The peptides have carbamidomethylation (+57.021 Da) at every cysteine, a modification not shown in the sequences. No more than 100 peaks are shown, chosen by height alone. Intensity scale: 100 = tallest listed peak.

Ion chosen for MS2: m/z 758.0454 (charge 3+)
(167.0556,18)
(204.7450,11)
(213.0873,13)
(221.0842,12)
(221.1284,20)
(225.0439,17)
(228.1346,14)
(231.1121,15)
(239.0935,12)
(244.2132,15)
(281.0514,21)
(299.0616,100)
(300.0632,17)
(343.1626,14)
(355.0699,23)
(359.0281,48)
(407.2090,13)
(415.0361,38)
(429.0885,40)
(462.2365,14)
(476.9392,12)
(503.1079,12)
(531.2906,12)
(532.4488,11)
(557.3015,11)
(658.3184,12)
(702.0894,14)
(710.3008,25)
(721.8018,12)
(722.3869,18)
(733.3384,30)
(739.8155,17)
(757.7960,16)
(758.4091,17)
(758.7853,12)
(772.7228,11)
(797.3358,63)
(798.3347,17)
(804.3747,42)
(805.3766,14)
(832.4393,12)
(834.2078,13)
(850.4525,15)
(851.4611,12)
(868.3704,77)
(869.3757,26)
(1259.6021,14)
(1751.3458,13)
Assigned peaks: 710.3008 (y6); 797.3358 (y7); 868.3704 (y8); 462.2365 (b4); 722.3869 (b6); 850.4525 (b7); 733.3384 (y7-CH4SO); 804.3747 (y8-CH4SO); 231.1121 (b2-H2O); 832.4393 (b7-H2O); 221.1284 (a2); 343.1626 (internal LDN); 798.3347 (y7 13C); 805.3766 (y8-CH4SO 13C); 851.4611 (b7 13C); 869.3757 (y8 13C)
Call: FTVNFIQVLDNIASGTEEM[+15.9949]K
Conf.: fairly high
Error: +2.2 ppm; Intensity explained: 40%; Cleavages seen: 6 of 19; Protein match: Replication factor A protein 1, putative (EHI_062980, C4M8G6); Neutral mass: 2271.114 Da; Stretches of unproven order: F1-N4, F5-I6, V8-I12, G15-K20

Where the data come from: Sample: Entamoeba histolytica HM-1:IMSS. Recorded for this sample: strain: HM-1:IMSS; material: trophozoites; genotype: HA-EhRacM overexpression; treatment: DSP crosslinking; medium: BIS medium; extract: anti-HA co-immunoprecipitation eluate. Peptides were generated by digestion with trypsin. The instrument was Orbitrap Fusion Lumos.